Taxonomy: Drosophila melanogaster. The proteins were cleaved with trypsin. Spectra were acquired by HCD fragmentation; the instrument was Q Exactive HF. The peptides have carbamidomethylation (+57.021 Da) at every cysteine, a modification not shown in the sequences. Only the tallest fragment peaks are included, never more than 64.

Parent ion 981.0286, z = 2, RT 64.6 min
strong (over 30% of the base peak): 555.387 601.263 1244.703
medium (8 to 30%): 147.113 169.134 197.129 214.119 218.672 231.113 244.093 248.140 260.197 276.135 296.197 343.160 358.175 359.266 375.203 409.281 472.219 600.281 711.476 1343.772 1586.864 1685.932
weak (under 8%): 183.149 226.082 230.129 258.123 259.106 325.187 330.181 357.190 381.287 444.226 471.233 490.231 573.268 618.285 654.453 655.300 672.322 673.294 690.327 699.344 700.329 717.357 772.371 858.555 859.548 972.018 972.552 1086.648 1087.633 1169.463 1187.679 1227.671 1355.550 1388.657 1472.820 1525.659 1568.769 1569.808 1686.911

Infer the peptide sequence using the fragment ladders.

The precursor ion (m/z 981.0286, charge 2+) has a neutral mass of 1960.043 Da.

y ions, from the C-terminus, starting at water plus a proton (19.018):
y1 147.113: +128.095 = K
y2 260.197: +113.084 = L/I
y3 359.266: +99.069 = V
y5 555.387: +196.121 = a gap that fits P + V (order open)
y6 654.453: +99.066 = V
y7 711.476: +57.023 = G
y8 858.555: +147.079 = F
y? 1187.679: +329.124 = a gap, not read here
y? 1244.703: +57.024 = G
y? 1343.772: +99.069 = V
y? 1472.820: +129.048 = E
y? 1586.864: +114.044 = N
y? 1685.932: +99.068 = V
Between the last y ion and the whole peptide (MH+): 275.12 = a gap that fits F + Q, or K + M(+15.99) (order open)

b series, read from the N-terminus, beginning at a proton (1.007):
b2 276.135: +275.128 = a gap that fits F + Q, or K + M(+15.99) (order open)
b3 375.203: +99.068 = V
b5 618.285: +243.082 = a gap that fits D + Q, or E + N, or G + W (order open)
b6 717.357: +99.072 = V

The steps fix <gap 275.128>VNEVG<gap 329.124>FGV<gap 196.121>VLK, where a mass stands for residues that they leave open. Each L may be isoleucine.

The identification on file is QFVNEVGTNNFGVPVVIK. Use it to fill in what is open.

The gap of 275.128 is QF, calculated 275.127.
The gap of 329.124 is TNN, calculated 329.134.
The gap of 196.121 is PV, calculated 196.121.
The whole peptide comes to 1960.042 Da, against 1960.043 measured.

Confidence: 0.99
What each peak is: 147.113 y(1); 260.197 y(2); 359.266 y(3); 555.387 y(5); 654.453 y(6); 711.476 y(7); 858.555 y(8); 1187.679 y(11); 1244.703 y(12); 1343.772 y(13); 1472.820 y(14); 1586.864 y(15); 1685.932 y(16); 276.135 b(2); 375.203 b(3); 618.285 b(5); 717.357 b(6); 1227.671 y(12)-NH3; 1569.808 y(15)-NH3; 258.123 b(2)-H2O; 259.106 b(2)-NH3; 357.190 b(3)-H2O; 358.175 b(3)-NH3; 471.233 b(4)-H2O; 472.219 b(4)-NH3; 600.281 b(5)-H2O; 601.263 b(5)-NH3; 699.344 b(6)-H2O; 700.329 b(6)-NH3; 1388.657 b(13)-H2O; 248.140 a(2); 972.018 precursor-H2O^2; 169.134 int(VP-CO); 197.129 int(VP); 214.119 int(VN); 226.082 int(NE-H2O); 244.093 int(NE); 296.197 int(VPV); 343.160 int(VNE); 409.281 int(PVVI); 490.231 int(FVNE)